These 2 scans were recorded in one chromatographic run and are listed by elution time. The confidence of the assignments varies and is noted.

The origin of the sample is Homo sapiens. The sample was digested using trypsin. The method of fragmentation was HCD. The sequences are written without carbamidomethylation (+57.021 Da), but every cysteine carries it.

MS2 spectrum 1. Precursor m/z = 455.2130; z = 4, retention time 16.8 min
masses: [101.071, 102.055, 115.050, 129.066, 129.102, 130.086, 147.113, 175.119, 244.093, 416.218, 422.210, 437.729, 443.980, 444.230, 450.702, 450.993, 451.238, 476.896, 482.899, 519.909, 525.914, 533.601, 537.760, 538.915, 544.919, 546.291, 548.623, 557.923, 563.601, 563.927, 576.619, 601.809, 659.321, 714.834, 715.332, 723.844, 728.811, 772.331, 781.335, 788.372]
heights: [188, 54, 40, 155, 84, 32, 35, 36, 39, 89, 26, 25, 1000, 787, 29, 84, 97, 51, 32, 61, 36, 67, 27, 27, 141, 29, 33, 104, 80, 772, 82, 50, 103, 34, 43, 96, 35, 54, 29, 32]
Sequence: GAGGEEN[Deamidated]KENERPSAGSK
Estimated confidence: 98%
Neutral mass: 1816.823 Da
Annotated peaks:
| m/z | ion |
|---|---|
| 563.93 | y16+++ |
| 101.07 | a2+ |
| 129.07 | b2+ |
| 544.92 | y15+++ |
| 659.32 | y12++ |
| 723.84 | y13++ |
| 416.22 | y8++ |
| 129.10 | y1-H2O+ |
| 102.06 | immonium E |
| 601.81 | y11++ |
| 715.33 | y13-NH3++ |
| 115.05 | int GG |
| 244.09 | int EN |
| 525.91 | y14+++ |
| 147.11 | y1+ |
| 728.81 | b14++ |
| 714.83 | y13-H2O++ |
| 482.90 | y13+++ |
| 130.09 | y1-NH3+ |
| 788.37 | y14++ |
| 546.29 | y6+ |
| 537.76 | y10++ |

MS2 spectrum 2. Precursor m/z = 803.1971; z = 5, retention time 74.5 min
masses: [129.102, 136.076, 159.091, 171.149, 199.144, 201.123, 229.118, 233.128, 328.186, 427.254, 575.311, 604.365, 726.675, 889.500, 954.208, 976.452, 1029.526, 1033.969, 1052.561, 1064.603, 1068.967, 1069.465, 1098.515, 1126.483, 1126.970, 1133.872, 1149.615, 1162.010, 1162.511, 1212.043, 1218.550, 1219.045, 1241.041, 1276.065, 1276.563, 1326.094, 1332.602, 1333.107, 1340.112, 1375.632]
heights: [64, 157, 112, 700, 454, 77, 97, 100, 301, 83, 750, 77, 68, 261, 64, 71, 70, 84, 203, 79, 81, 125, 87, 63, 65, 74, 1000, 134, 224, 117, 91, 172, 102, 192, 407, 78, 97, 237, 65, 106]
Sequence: VVEVWWDEYKDYFYASRPESQALPYGDISELKK at M+1
Estimated confidence: 55%
Neutral mass: 4010.949 Da (M+1 peak)
Annotated peaks:
| m/z | ion |
|---|---|
| 1149.62 | y10+ |
| 575.31 | y10++ |
| 171.15 | a2+ |
| 199.14 | b2+ |
| 328.19 | b3+ |
| 889.50 | y8+ |
| 1052.56 | y9+ |
| 136.08 | immonium Y |
| 159.09 | immonium W |
| 229.12 | int VE |
| 427.25 | b4+ |
| 604.37 | y5+ |
| 201.12 | int IS |
| 129.10 | y1-H2O+ |